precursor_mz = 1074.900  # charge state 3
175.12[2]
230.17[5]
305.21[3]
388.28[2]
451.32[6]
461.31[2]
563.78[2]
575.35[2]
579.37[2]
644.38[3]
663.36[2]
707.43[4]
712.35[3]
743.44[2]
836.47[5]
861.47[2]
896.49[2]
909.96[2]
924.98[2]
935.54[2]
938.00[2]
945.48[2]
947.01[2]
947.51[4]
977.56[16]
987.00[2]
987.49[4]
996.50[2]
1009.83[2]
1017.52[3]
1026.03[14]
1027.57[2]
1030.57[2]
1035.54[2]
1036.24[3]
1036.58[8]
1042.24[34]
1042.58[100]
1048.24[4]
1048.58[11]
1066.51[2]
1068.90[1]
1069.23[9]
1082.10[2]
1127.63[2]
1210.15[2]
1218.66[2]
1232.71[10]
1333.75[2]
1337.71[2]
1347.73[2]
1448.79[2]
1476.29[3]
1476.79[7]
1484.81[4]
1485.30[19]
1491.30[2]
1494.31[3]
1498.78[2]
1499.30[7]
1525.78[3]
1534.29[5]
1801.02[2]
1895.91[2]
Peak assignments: 451.32 y1 +K(+304.21), 579.37 y2 +Q, 707.43 y3 +Q, 836.47 y4 +E, 935.54 y5 +V, 1232.71 y8 +PSL, 1333.75 y9 +T, 461.31 b1 +(+304.21)-R, 575.35 b2 +N, 563.78 b6(2+), 712.35 b9(2+) +PAE, 909.96 b14(2+), 945.48 b15(2+) +A, 644.38 b3-H3PO4, 743.44 b4-H3PO4, 663.36 b9-H3PO4(2+), 896.49 b15-H3PO4(2+), 947.01 b16-H3PO4(2+), 987.00 b16-H2O(2+), 987.49 b16-NH3(2+), 1337.71 b23-H3PO4(2+), 1042.24 parent-H3PO4(3+), 1068.90 parent-H2O(3+), 1069.23 parent-NH3(3+), 305.21 cleaved tag, 947.51 b16-H3PO4(2+) 13C, 1042.58 parent-H3PO4(3+) 13C
Best hit: (+304.21)-RNS(+79.97)VERPAEPVAGAATPSLVEQQK(+304.21)
Assignment confidence: 0.99
Mods: a TMTpro tag on the N-terminus, phosphorylation on S3 and a TMTpro tag on K24 | Calculated monoisotopic mass: 3221.7055 Da | Protein match: Death-inducer obliterator 1 (DIDO1, Q9BTC0) | Residues: 1454-1477

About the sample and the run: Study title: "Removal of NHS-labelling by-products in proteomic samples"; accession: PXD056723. Species listed for the study: Homo sapiens and Bos taurus. Protein cleavage by trypsin. Fragmentation by HCD; spectra measured on Orbitrap Ascend.